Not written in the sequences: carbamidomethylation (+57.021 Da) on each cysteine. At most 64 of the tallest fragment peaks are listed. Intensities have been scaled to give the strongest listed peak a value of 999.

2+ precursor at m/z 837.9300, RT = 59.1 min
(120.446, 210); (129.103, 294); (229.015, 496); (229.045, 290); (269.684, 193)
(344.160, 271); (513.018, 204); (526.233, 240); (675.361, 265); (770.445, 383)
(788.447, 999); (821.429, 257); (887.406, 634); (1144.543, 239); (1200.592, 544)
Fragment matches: 344.160 is y3-H2O | 675.361 is b7 | 770.445 is b8-H2O | 788.447 is b8 | 887.406 is y8 | 1200.592 is b12
Possible peptides:
#1 KSTSLASIPGEEIQQS - 60%
#2 something unlisted - 40%
Observed mass: 1673.845 Da

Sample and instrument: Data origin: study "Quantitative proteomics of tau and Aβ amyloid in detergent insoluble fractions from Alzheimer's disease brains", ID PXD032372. Taxon: Homo sapiens. The proteins were cleaved with Lys-N. Acquisition details: instrument Orbitrap Eclipse, fragmentation HCD.